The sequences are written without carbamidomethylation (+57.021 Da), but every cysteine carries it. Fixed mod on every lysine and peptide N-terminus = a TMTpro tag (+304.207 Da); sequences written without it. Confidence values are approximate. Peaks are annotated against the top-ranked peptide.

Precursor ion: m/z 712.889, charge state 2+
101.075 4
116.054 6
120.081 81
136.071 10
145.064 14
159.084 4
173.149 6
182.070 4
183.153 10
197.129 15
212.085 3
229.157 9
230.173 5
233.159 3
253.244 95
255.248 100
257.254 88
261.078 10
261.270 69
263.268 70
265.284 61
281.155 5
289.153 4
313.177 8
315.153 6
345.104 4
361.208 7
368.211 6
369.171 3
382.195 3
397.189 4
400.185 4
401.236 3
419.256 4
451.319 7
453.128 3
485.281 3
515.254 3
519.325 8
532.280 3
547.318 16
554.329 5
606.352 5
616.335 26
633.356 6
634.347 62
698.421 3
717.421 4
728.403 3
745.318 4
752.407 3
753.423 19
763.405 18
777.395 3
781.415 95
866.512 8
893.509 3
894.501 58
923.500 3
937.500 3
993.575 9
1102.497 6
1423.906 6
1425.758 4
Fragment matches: b2 +GG at 419.256, b3 +Q at 547.318, b4 +S at 634.347, b5 +F at 781.415, b6 +I at 894.501, b7 +V at 993.575, b4-H2O at 616.335, b5-H2O at 763.405, a3 at 519.325, a4 at 606.352, a5 at 753.423, internal VGDQ at 400.185, imm(F) at 120.081
Sequence: GGQSFIVGDQI
Confidence in the match: 98%
Molecular formula: C57[13C]7H102N14[15N]2O20
Calculated mass: 1423.7632 Da
Share of listed intensity explained: 36%
Cleavages seen: 6 of 10
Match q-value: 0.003
Neutral mass: 1423.763 Da
Termini: one end was not made by the enzyme

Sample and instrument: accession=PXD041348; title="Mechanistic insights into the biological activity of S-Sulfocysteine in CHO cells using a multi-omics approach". Source species: Cricetulus griseus. Conditions of this sample: run type: fraction series; strain: CHO-K1 GS; material: cells; extract: tryptic peptides, high pH reversed-phase fraction; fraction: fraction 2. Digestion was done with trypsin. Recorded on timsTOF Pro.